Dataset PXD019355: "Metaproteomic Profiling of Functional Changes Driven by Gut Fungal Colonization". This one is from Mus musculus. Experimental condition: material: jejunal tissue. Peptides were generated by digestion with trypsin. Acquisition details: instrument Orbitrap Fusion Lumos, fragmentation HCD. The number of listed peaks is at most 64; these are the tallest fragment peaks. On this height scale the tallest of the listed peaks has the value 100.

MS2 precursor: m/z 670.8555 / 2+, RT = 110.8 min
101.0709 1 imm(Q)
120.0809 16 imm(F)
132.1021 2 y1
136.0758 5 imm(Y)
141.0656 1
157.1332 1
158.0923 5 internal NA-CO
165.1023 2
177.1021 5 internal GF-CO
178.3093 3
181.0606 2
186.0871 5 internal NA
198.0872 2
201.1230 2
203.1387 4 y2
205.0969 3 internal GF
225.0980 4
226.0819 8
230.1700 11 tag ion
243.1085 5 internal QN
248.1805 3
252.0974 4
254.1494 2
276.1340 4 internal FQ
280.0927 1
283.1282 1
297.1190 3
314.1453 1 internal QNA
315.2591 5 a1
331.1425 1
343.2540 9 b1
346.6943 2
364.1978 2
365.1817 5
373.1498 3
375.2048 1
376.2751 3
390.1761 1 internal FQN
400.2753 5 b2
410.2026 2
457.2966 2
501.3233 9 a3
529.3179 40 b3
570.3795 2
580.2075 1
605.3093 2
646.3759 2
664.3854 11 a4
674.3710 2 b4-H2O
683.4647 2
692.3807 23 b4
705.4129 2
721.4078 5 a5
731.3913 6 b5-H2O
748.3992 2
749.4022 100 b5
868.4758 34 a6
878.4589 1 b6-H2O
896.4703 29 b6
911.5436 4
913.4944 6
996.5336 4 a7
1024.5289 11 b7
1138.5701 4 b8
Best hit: (tmt)-LGEYGFQNAI
Estimated confidence: weak, 50%
Not ruled out: (tmt)-LGEYGFQNAL - weak, 50%
I/L variants: identical fragment masses.